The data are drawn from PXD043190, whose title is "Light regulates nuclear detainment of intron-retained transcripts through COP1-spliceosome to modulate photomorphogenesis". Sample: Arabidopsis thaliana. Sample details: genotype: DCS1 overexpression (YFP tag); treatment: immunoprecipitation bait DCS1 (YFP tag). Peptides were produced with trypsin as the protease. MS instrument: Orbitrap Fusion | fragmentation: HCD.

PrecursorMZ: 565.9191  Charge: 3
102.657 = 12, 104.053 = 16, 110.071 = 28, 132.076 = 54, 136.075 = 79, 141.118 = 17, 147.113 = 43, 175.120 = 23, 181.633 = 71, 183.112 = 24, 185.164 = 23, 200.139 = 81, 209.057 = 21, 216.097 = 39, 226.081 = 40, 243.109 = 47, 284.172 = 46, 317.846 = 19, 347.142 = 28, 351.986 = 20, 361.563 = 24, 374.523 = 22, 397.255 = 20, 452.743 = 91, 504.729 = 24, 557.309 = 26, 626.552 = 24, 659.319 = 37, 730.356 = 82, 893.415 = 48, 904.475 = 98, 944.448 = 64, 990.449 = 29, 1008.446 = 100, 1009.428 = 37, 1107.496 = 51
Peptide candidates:
1) NQTNMVDYAM(ox)DIHK (99%)
Monoisotopic mass: 1694.7392 Da | Precursor mass error: -2.2 ppm | Bonds covered: 8 of 13 | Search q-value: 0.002 | Protein: Eukaryotic translation initiation factor 3 subunit E (TIF3E1, Q9C5Z3) | Location: 50-63 | Precursor neutral mass: 1694.735 Da | Peptide ends: one end was not made by the enzyme
Peak labels:
* 147.113 = y1+
* 284.172 = y2+
* 397.255 = y3+
* 659.319 = y5+
* 730.356 = y6+
* 893.415 = y7+
* 1008.446 = y8+
* 504.729 = y8++
* 243.109 = b2+
* 944.448 = y8-CH4SO+
* 226.081 = b2-NH3+
* 216.097 = int(TN)
* 104.053 = Imm-M
* 110.071 = Imm-H
* 136.075 = Imm-Y